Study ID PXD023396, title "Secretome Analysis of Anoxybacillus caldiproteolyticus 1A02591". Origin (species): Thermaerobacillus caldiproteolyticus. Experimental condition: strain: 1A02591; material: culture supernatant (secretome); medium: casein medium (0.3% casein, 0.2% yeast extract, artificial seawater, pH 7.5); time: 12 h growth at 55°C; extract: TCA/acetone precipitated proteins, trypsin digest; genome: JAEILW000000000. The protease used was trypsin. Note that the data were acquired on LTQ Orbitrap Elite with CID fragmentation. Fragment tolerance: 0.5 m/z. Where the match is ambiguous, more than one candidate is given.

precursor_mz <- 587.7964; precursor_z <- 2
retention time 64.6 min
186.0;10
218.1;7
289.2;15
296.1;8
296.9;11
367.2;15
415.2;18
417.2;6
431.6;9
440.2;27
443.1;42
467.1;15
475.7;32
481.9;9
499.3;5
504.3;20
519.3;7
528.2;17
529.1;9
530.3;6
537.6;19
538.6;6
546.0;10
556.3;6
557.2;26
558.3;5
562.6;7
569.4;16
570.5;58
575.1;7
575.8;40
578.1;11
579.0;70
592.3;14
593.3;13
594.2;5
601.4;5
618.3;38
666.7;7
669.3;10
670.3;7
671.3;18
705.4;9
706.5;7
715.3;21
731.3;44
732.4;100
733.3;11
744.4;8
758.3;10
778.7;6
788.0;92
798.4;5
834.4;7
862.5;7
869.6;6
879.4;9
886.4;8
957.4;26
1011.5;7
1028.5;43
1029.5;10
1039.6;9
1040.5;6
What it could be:
- [Gln->pyro-Glu]-QLAFNNSQAAK: very high
Modifications: cyclisation to pyroglutamate on the N-terminus
Molecular formula: C51H79N15O17
Intensity explained: 53%
Bonds covered: 9 of 10
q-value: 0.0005
Protein: Flagellin (HNR31_001396, A0A7W0BXJ9)
Organism: Thermaerobacillus caldiproteolyticus
Neutral mass: 1173.578 Da
Order not fixed by the main ion series: Q1-L2
Ion assignments: y2 +AK (218.1); y3 +A (289.2); y4 +Q (417.2); y5 +S (504.3); y6 +N (618.3); y7 +N (732.4); y7^2+ (367.2); y8 +F (879.4); y8^2+ (440.2); y9^2+ +A (475.7); b3 +[Gln->pyro-Glu]-QLA (296.1); b4 +F (443.1); b5 +N (557.2); b6 +N (671.3); b7 +S (758.3); b8 +Q (886.4); b9 +A (957.4); b10 +A (1028.5); y6-17 (601.4); y7-17 (715.3); y8-17 (862.5); b10-17 (1011.5); a4 (415.2); parent-18^2+ (579.0); b5 13C (558.3); y7 13C (733.3); b10 13C (1029.5)